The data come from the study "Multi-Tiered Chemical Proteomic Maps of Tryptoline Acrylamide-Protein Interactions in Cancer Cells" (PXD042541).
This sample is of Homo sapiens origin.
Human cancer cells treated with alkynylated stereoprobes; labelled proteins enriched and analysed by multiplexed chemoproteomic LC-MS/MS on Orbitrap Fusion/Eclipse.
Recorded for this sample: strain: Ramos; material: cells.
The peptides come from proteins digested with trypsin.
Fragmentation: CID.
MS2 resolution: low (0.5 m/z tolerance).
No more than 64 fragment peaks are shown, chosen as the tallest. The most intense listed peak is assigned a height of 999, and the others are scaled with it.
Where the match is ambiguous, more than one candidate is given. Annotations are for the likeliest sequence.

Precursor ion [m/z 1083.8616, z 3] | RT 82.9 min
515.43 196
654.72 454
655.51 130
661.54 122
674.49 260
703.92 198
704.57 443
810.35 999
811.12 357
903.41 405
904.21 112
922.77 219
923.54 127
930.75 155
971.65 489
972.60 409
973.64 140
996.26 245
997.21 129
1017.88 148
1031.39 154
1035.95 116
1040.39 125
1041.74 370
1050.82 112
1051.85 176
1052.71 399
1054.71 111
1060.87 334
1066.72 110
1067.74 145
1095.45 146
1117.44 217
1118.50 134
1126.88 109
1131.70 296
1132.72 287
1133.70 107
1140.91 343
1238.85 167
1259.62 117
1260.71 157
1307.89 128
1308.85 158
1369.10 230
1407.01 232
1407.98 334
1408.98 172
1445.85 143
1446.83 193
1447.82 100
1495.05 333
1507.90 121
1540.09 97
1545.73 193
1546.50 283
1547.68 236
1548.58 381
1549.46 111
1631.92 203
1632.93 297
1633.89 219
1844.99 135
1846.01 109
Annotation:
515.43 y5
971.65 y9
1131.70 y10
1259.62 y11
1445.85 y12
1631.92 y14
922.77 y16²⁺
1307.89 b8
654.72 b8²⁺
1407.01 b9
810.35 b11²⁺
903.41 b13²⁺
996.26 b14²⁺
1407.98 b21-H2O²⁺
Suggested sequence: (+304.21)-C(+57.02)LRPALYEVPDGEWQC(+57.02)PAC(+57.02)QPATAR
How sure: 90%
Alternatives: none close
Modified residues: a TMTpro tag on the N-terminus, carbamidomethylation on C1, carbamidomethylation on C16 and carbamidomethylation on C19
Chemical formula: C134[13C]7H218N38[15N]2O42S3
Calculated monoisotopic mass: 3248.5490 Da
Share of listed intensity explained: 31%
Protein's organism: Homo sapiens
Neutral mass: 3248.563 Da
Specificity: one end was not made by the enzyme
Order not shown by the fragments: C1-E8, P10-D11, G12-E13, P17-Q20, P21-R25